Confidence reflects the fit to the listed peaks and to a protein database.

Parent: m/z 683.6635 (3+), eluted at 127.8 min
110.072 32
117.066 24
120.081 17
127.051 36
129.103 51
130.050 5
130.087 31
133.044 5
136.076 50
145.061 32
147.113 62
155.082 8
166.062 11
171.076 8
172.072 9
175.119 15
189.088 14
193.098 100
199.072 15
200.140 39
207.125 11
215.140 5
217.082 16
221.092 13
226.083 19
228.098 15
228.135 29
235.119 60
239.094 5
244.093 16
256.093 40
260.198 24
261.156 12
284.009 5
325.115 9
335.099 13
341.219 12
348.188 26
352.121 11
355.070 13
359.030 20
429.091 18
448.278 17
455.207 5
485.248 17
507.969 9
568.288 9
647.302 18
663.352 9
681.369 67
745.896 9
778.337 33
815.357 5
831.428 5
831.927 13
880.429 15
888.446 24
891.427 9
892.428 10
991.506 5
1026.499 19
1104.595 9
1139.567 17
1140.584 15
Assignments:
* 147.113 = y1 +K
* 260.198 = y2 +L
* 448.278 = y4 +ST
* 991.506 = y8
* 1104.595 = y9 +L
* 681.369 = y12^2 +GSL
* 745.896 = y13^2 +E
* 831.428 = y15^2 +GN
* 888.446 = y16^2 +N
* 145.061 = b2 +GS
* 129.103 = y1-H2O
* 130.087 = y1-NH3
* 127.051 = b2-H2O
* 256.093 = b3-H2O
* 117.066 = a2
Interpretation: GSENGNEGSLLEREESTLK
Chance of being right: 99%
Modified residues: none
Molecular formula: C82H137N25O36
Explained intensity: 34%
Cleavages seen: 10 of 18
From protein: Protein PRRC2B (PRRC2B, Q5JSZ5)
Residues: 1152-1170
Precursor neutral mass: 2047.969 Da
Order taken from the database: G1-S2, G5-N6, G8-L10, E12-E15, S16-T17

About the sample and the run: Sample origin: Homo sapiens. The enzyme used for digestion was trypsin. Fragmented using HCD.